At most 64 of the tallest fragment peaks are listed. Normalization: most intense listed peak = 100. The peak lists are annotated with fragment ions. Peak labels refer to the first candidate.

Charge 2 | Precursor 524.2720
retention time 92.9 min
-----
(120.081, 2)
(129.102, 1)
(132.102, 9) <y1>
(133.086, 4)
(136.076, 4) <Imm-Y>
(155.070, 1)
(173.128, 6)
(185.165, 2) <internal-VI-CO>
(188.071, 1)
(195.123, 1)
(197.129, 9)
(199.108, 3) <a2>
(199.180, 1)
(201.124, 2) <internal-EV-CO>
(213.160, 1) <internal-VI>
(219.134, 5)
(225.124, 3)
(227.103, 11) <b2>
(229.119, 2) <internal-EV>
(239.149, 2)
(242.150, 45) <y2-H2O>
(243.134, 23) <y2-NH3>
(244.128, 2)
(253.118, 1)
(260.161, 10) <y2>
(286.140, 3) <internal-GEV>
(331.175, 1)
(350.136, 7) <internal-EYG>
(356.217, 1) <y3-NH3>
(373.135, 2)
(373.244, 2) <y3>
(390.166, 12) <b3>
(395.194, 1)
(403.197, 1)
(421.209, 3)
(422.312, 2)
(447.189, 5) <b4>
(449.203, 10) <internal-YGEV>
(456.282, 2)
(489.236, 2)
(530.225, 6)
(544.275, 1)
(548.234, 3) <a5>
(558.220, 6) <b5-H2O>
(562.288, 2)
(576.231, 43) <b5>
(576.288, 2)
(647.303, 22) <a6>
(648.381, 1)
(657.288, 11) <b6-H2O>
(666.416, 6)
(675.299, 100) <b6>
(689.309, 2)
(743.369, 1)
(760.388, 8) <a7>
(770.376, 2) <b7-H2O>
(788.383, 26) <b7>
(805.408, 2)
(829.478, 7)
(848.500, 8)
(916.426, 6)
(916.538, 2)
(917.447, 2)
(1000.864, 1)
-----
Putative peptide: PEYGEVIQL
How sure: secure, 99%
Calculated mass: 1046.5284 Da; Precursor mass error: +1.0 ppm; Bond coverage: 7 of 8; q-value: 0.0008; Observed mass: 1046.529 Da

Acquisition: Sample from Homo sapiens. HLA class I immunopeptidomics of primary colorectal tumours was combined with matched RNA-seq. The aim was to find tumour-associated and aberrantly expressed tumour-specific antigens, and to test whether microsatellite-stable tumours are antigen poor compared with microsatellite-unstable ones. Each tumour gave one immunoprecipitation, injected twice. Conditions of this sample: material: primary tumor tissue (colon); clinical group: colorectal adenocarcinoma; extract: HLA class I peptides (W6/32 immunoprecipitation). Digestion: none; peptides measured without protease treatment. These spectra were measured on Orbitrap Ascend.